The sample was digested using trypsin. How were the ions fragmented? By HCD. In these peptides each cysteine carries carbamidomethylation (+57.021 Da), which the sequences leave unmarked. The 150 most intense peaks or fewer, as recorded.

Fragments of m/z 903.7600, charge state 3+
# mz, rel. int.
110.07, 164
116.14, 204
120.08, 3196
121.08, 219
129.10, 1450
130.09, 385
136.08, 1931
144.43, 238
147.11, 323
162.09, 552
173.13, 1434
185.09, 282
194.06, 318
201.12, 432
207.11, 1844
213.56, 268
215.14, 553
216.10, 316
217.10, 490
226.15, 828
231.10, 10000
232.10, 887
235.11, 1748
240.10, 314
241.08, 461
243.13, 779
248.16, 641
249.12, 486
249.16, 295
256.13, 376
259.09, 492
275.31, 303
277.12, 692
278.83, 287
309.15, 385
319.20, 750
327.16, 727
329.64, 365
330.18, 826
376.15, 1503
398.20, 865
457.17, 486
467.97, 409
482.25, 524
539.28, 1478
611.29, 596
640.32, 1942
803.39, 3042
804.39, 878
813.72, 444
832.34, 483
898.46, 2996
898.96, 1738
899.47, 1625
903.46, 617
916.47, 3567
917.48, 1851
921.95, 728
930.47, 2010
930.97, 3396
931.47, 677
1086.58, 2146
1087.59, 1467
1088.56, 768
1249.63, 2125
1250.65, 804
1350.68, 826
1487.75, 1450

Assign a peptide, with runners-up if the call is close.
FSIEEEDPKM[Oxidation]HTYGIIYTGYATK, probability 99%

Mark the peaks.
231.10 (internal EE-28), 916.47 (y8), 930.97 (y16^2 isotope), 120.08 (Imm-F), 803.39 (y7), 898.46 (y8-18), 1086.58 (y10), 1249.63 (y11), 930.47 (y16^2), 640.32 (y6), 136.08 (Imm-Y), 917.48 (y8 isotope), 207.11 (a2), 235.11 (b2), 899.47 (y8-18 isotope), 539.28 (y5), 1087.59 (y10 isotope), 129.10 (y1-18), 1487.75 (y13), 173.13 (internal SI-28), 232.10 (internal EE-28 isotope), 804.39 (y7 isotope), 226.15 (internal PK), 330.18 (b3-18), 1350.68 (y12), 1250.65 (y11 isotope), 243.13 (internal IE), 319.20 (y3), 921.95 (y16-17^2), 931.47 (y16^2 2nd isotope), 248.16 (y2), 611.29 (internal PKM[Oxidation]HT), 215.14 (internal IE-28), 259.09 (internal EE), 217.10 (b2-18), 832.34 (b7-18), 241.08 (internal EE-18), 201.12 (internal SI), 130.09 (y1-17), 147.11 (y1), 121.08 (Imm-F isotope), 110.07 (Imm-H)

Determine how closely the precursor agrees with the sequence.
Computed m/z 903.7633, giving -3.6 ppm error.

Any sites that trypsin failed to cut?
Yes, 1: after K9.